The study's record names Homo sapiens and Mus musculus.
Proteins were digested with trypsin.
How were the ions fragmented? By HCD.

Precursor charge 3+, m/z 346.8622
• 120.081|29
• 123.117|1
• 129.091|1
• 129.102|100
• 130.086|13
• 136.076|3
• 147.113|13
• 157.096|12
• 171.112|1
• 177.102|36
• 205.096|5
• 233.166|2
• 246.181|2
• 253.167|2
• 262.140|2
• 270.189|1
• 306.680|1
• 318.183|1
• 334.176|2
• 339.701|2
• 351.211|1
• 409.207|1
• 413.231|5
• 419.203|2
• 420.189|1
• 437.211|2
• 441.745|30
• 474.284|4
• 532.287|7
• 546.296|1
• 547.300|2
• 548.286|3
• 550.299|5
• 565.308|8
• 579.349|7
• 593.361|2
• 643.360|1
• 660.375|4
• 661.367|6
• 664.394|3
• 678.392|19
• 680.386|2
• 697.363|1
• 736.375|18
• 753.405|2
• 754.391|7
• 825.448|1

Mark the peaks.
147.113 y1 +K | 262.140 y2 +D | 409.207 y3 +F | 565.308 y4 +R | 678.392 y5 +I | 339.701 y5^2 | 413.231 y6^2 +F | 441.745 y7^2 +G | 157.096 b2 +GV | 130.086 y1-NH3 | 547.300 y4-H2O | 548.286 y4-NH3 | 660.375 y5-H2O | 661.367 y5-NH3 | 306.680 b6-H2O^2 | 129.102 a2 | 177.102 int GF-CO | 205.096 int GF | 318.183 int GFI | 419.203 int RFD | 474.284 int GFIR | 532.287 int IRFD | 120.081 immonium F

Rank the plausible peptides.
GVGFIRFDK (confidence 0.99)

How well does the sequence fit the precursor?
Expected m/z 346.8625; deviation -1.0 ppm.